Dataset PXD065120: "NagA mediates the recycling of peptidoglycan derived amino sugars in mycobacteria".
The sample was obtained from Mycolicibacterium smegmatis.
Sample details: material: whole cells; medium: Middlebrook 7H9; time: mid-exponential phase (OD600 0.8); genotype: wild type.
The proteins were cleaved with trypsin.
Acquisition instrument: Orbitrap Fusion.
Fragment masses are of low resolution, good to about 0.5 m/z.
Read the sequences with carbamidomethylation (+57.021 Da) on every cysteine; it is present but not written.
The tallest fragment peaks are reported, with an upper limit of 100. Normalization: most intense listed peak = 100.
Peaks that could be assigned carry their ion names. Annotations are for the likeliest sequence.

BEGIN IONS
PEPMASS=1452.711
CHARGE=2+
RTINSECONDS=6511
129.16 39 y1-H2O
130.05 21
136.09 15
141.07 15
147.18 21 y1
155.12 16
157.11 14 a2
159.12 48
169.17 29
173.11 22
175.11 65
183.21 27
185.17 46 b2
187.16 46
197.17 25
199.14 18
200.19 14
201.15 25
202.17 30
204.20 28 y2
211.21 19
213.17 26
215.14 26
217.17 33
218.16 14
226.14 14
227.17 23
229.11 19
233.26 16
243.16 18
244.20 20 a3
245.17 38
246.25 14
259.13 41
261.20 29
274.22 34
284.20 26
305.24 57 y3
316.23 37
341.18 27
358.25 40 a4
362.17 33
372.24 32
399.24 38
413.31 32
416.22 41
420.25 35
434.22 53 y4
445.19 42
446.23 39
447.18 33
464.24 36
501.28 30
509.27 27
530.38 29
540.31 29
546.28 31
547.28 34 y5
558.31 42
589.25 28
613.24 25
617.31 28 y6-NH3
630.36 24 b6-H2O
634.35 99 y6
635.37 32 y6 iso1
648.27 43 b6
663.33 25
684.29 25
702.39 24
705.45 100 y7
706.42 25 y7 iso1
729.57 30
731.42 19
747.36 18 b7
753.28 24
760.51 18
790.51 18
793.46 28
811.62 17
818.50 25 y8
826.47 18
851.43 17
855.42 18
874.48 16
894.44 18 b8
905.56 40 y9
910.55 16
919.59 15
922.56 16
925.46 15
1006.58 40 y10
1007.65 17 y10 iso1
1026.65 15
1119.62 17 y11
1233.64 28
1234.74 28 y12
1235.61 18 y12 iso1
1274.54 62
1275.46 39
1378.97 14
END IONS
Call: IASNFDVFDFELSGQDITSIASLETGK, 99%
Chemical formula: C129H198N30O46
Explained intensity: 32%
Bond coverage: 16 of 26
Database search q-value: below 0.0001
Protein's organism: Mycolicibacterium smegmatis
Precursor neutral mass: 2903.407 Da
Order taken from the database: I1-A2, S3-D6, D9-Q15